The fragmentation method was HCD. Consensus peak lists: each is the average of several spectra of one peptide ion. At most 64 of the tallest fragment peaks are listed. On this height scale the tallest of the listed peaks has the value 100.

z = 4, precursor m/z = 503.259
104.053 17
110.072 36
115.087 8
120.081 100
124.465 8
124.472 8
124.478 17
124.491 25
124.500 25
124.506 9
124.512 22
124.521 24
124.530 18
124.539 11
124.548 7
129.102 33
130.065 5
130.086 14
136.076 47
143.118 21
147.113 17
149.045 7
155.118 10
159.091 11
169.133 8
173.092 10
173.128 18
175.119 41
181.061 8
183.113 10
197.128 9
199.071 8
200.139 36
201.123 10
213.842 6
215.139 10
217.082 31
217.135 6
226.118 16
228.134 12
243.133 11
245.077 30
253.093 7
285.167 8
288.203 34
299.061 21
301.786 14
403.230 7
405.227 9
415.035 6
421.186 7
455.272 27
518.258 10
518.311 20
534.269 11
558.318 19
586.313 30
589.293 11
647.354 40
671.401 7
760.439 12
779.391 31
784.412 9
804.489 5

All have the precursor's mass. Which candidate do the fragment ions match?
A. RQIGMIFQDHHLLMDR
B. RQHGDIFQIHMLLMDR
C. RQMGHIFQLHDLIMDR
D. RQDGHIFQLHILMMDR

Option: A; peptide: RQIGMIFQDHHLLMDR. The number of matched b and y ions is 8 for A, 5 for B, 5 for C and 3 for D.

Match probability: 0.99
Fragment assignments: 120.08 = F immonium | 175.12 = y1+ | 647.35 = y5+ | 110.07 = H immonium | 586.31 = b5+ | 455.27 = b4+ | 558.32 = a5+ | 104.05 = M immonium | 534.27 = y4+ | 784.41 = y6+ | 285.17 = b2+ | 421.19 = y3+